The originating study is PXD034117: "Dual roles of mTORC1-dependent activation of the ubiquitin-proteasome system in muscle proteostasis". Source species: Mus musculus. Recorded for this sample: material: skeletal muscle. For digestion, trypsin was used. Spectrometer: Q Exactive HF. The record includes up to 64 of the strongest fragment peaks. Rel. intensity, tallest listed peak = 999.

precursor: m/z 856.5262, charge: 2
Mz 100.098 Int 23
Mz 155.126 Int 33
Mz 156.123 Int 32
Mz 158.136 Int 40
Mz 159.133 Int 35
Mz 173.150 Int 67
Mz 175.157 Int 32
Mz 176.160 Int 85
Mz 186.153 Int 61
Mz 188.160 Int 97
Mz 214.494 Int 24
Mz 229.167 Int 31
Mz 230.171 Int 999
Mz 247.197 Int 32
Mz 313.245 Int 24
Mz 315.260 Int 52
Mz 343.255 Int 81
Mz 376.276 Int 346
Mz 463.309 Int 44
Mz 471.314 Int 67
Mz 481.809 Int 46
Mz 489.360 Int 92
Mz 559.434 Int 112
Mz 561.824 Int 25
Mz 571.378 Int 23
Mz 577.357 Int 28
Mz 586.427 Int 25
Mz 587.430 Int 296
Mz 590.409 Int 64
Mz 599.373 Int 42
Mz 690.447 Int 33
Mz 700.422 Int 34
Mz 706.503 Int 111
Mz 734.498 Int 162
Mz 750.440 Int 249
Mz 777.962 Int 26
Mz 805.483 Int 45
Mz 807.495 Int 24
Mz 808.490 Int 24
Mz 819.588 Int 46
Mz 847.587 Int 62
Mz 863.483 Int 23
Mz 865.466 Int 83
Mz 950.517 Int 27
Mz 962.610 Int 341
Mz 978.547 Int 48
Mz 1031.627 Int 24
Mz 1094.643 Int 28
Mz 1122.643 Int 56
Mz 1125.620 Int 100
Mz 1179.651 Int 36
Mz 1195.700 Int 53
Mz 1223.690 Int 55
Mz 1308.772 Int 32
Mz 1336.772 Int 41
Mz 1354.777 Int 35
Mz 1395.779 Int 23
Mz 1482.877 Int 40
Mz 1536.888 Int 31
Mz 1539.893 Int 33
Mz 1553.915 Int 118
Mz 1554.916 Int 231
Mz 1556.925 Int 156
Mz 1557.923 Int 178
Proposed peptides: {"[TMT6plex]-K[TMT6plex]FIDC[Carbamidomethyl]TLK[TMT6plex]": 0.99}
PTMs: a TMT 6/10/11-plex tag on the N-terminus, a TMT 6/10/11-plex tag on K1, carbamidomethylation on C5 and a TMT 6/10/11-plex tag on K8; Elemental formula: C70[13C]12H137N14[15N]3O19S; Monoisotopic mass: 1711.0311 Da; Error: +3.9 ppm; Intensity explained: 62%; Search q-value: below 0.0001; Source protein: Kelch-like protein 41 (Klhl41, A2AUC9); Neutral mass: 1711.038 Da; Order not fixed by the main ion series: none
Fragment ions: 230.17 [tag ion]; 376.28 [y1]; 962.61 [b4]; 587.43 [b1]; 750.44 [y4]; 734.50 [b2]; 559.43 [a1]; 706.50 [a2]; 1125.62 [y7]; 489.36 [y2]; 865.47 [y5]; 590.41 [y3]; 847.59 [b3]; 1122.64 [b5]; 1223.69 [b6]; 1195.70 [a6]; 978.55 [y6]; 481.81 [b4²⁺]; 819.59 [a3]; 1336.77 [b7]; 1308.77 [a7]; 1094.64 [a5]; 561.82 [b5²⁺]